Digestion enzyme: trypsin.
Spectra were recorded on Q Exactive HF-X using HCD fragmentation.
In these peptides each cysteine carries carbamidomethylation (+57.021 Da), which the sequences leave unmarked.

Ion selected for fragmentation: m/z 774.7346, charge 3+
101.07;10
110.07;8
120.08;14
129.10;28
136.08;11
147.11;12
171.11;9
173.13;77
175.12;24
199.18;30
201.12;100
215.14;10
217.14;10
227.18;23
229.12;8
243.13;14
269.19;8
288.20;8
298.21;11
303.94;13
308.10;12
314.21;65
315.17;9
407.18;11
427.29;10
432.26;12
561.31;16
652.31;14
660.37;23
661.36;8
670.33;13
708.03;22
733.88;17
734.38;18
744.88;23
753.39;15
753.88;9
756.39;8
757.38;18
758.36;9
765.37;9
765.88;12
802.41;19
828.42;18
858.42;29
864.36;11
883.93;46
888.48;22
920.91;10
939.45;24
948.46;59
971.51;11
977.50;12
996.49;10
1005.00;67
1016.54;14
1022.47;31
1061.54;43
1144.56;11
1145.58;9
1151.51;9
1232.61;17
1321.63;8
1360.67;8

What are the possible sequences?
SLLLEYDKQSEQLDVEKER (0.99)

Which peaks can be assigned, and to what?
201.12  b2
173.13  a2
1005.00  y16^2+
314.21  b3
948.46  y15^2+
883.93  y14^2+
1061.54  y17^2+
199.18  int(LL-CO)
939.45  y15-H2O^2+
175.12  y1
660.37  y5
744.88  y12^2+
227.18  int(LL)
888.48  y7
708.03  y17^3+
802.41  y13^2+
757.38  y6-H2O
1232.61  y10
561.31  y4
243.13  int(LE)
1016.54  y8
670.33  y16^3+
432.26  y3
136.08  imm. Y
427.29  b4
101.07  imm. Q
215.14  int(LE-CO)
996.49  y16-NH3^2+
758.36  y6-NH3
1145.58  y9
229.12  int(LD)
1360.67  y11